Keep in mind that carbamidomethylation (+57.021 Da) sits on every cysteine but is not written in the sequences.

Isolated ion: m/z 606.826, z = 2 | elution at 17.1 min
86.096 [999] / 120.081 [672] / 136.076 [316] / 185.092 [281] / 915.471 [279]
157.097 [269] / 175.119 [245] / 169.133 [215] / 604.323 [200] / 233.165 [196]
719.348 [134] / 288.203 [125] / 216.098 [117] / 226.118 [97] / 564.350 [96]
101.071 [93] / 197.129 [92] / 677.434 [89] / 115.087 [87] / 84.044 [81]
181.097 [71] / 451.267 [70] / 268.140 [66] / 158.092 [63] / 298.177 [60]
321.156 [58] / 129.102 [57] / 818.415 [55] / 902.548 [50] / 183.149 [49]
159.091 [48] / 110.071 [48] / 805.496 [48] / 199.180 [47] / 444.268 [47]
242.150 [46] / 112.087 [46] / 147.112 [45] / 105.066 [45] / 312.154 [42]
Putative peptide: SPIPVDGICVR
Confidence: very high
Monoisotopic mass: 1211.6332 Da; Share of listed intensity explained: 52%; Bond coverage: 6 of 10; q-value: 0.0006; Observed mass: 1211.637 Da
Fragment ions: 86.096 = imm L/I, 112.087 = imm R-NH3, 157.097 = a2, 158.092 = y1-NH3, 169.133 = int PV-CO, 175.119 = y1, 185.092 = b2, 197.129 = int PV, 298.177 = b3, 312.154 = int PVD, 604.323 = y5, 719.348 = y6, 818.415 = y7, 915.471 = y8

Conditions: Digestion: trypsin. The measurements used Q Exactive as the mass spectrometer and HCD for fragmentation.